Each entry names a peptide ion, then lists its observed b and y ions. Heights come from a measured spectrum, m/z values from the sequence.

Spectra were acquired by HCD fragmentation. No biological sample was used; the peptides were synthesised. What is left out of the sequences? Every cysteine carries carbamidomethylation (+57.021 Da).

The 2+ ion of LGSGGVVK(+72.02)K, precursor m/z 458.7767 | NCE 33
602.387, int 100 y5 / 471.256, int 3 b6 / 446.297, int 19 y3 / 372.188, int 3 b5
347.229, int 45 y2 / 315.166, int 42 b4 / 258.145, int 4 b3 / 171.113, int 2 b2
147.113, int 23 y1

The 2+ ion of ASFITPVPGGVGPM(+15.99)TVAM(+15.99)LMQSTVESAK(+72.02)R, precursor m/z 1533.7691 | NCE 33
1176.074, int 100 y22++ / 1077.553, int 33 y9 / 949.495, int 31 y8 / 306.145, int 42 b3
175.119, int 48 y1

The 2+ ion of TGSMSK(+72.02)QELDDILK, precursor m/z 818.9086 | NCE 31
1490.704, int 1 b13 / 1478.741, int 5 y12 / 1391.709, int 14 y11 / 1377.620, int 2 b12
1264.536, int 4 b11 / 1260.668, int 72 y10 / 1173.636, int 45 y9 / 1149.509, int 3 b10
1034.482, int 1 b9 / 973.520, int 56 y8 / 921.398, int 4 b8 / 845.461, int 39 y7
792.356, int 6 b7 / 768.385, int 1 y13++ / 745.856, int 1 b13++ / 739.874, int 2 y12++
716.419, int 25 y6 / 696.358, int 4 y11++ / 664.297, int 6 b6 / 630.838, int 4 y10++
603.335, int 29 y5 / 587.322, int 12 y9++ / 575.258, int 1 b10++ / 488.308, int 23 y4
487.264, int 7 y8++ / 464.181, int 6 b5 / 461.203, int 2 b8++ / 377.149, int 6 b4
373.281, int 12 y3 / 260.197, int 37 y2 / 246.108, int 100 b3 / 159.076, int 41 b2
147.113, int 48 y1

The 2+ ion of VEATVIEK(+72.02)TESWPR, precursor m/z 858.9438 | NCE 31
1488.769, int 5 y12 / 1417.732, int 5 y11 / 1316.684, int 29 y10 / 1217.616, int 63 y9
1104.532, int 41 y8 / 1043.562, int 20 b9 / 975.489, int 24 y7 / 775.373, int 36 y6
742.398, int 5 b7 / 674.326, int 2 y5 / 630.322, int 2 b11++ / 609.312, int 5 y9++
545.283, int 30 y4 / 500.271, int 6 b5 / 401.203, int 38 b4 / 300.155, int 23 b3
272.172, int 73 y2 / 229.118, int 72 b2 / 175.119, int 100 y1

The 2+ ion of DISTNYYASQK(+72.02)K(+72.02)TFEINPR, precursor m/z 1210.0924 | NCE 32
1725.881, int 17 y13 / 1562.817, int 18 y12 / 1491.780, int 23 y11 / 1404.748, int 7 y10
1276.690, int 20 y9 / 1076.573, int 28 y8 / 1015.437, int 2 b9 / 928.405, int 5 b8
876.457, int 86 y7 / 775.410, int 29 y6 / 746.394, int 2 y11++ / 694.304, int 19 b6
628.341, int 49 y5 / 531.241, int 13 b5 / 499.299, int 20 y4 / 417.198, int 8 b4
386.215, int 100 y3 / 316.150, int 16 b3 / 272.172, int 94 y2 / 229.118, int 33 b2
175.119, int 14 y1

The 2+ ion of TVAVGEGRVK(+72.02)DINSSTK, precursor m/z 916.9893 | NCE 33
1561.818, int 48 y14 / 614.314, int 100 b7 / 557.293, int 14 b6 / 428.250, int 30 b5
371.229, int 13 b4 / 272.160, int 72 b3 / 248.160, int 9 y2 / 201.123, int 28 b2
147.113, int 56 y1

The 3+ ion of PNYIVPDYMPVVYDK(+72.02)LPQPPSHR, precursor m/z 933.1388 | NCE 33
1704.907, int 24 y14 / 1666.782, int 1 b14 / 1607.854, int 3 y13 / 1508.786, int 13 y12
1409.717, int 28 y11 / 1388.692, int 3 b12 / 1289.623, int 3 b11 / 1246.654, int 16 y10
1155.583, int 3 y19++ / 1131.627, int 16 y9 / 1106.049, int 6 y18++ / 1093.502, int 11 b9
962.462, int 7 b8 / 931.511, int 16 y8 / 918.477, int 1 y15++ / 852.957, int 7 y14++
818.427, int 100 y7 / 799.398, int 4 b7 / 754.896, int 1 y12++ / 721.374, int 4 y6
684.372, int 1 b6 / 593.315, int 51 y5 / 587.319, int 18 b5 / 496.263, int 6 y4
488.250, int 27 b4 / 409.717, int 3 y7++ / 399.210, int 1 y3 / 375.166, int 60 b3
312.178, int 3 y2 / 297.161, int 6 y5++ / 212.103, int 38 b2 / 175.119, int 9 y1

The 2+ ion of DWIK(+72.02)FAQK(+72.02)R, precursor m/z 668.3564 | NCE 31
1034.599, int 30 y7 / 961.478, int 1 b7 / 921.515, int 83 y6 / 833.419, int 1 b6
762.382, int 1 b5 / 721.399, int 100 y5 / 615.314, int 5 b4 / 610.843, int 1 y8++
574.331, int 46 y4 / 517.803, int 4 y7++ / 503.294, int 19 y3 / 481.243, int 1 b7++
461.261, int 9 y6++ / 415.198, int 13 b3 / 375.235, int 11 y2 / 361.203, int 1 y5++
308.160, int 1 b4++ / 302.114, int 97 b2 / 175.119, int 23 y1

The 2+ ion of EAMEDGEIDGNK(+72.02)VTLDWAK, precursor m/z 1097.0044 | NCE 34
1861.881, int 5 y16 / 1732.839, int 8 y15 / 1617.812, int 19 y14 / 1560.790, int 6 y13
1431.748, int 40 y12 / 1361.553, int 6 b12 / 1318.664, int 71 y11 / 1203.637, int 45 y10
1146.615, int 8 y9 / 1032.572, int 21 y8 / 832.456, int 34 y7 / 762.261, int 11 b7
733.388, int 100 y6 / 633.218, int 8 b6 / 632.340, int 22 y5 / 576.197, int 7 b5
519.256, int 53 y4 / 461.170, int 5 b4 / 404.229, int 44 y3 / 332.127, int 20 b3
218.150, int 28 y2 / 201.087, int 58 b2 / 147.113, int 16 y1

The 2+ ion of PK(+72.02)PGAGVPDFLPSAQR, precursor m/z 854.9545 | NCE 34
1411.733, int 100 y14 / 1314.680, int 7 y13 / 1257.659, int 5 y12 / 1186.621, int 12 y11
1129.600, int 3 y10 / 1030.532, int 72 y9 / 933.479, int 2 y8 / 818.452, int 28 y7
806.428, int 2 y15++ / 706.370, int 6 y14++ / 679.377, int 4 b7 / 671.383, int 3 y6
580.309, int 2 b6 / 558.299, int 10 y5 / 523.287, int 3 b5 / 515.769, int 2 y9++
452.250, int 2 b4 / 298.176, int 58 b2 / 175.119, int 14 y1